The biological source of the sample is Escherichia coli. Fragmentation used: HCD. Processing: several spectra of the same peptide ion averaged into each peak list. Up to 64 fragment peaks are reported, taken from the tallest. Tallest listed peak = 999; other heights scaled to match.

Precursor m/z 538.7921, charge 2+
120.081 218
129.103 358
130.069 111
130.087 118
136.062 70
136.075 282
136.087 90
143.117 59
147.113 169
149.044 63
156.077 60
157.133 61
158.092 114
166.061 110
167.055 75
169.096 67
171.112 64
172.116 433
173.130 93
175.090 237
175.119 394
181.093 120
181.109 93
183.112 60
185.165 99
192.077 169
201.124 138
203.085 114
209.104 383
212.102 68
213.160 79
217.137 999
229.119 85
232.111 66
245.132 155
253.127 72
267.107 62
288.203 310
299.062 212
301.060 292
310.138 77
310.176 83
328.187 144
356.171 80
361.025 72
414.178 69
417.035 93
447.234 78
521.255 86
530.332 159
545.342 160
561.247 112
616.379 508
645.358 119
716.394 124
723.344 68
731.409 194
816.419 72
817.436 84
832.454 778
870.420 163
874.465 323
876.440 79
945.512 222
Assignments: {"y1": 175.119, "y5": 545.342, "y6": 616.379, "y7": 731.409, "y8": 832.454, "b2": 245.132, "y1-NH3": 158.092, "a2": 217.137}
Likeliest peptide: MITDAGTLVR (99%)
Mods: none
Elemental formula: C45H81N13O15S
Share of listed intensity explained: 31%
Bonds covered: 5 of 9
Source protein: DNA gyrase subunit A (gyrA, P0AES4)
Residues the ladder does not order: M1-I2, G6-V9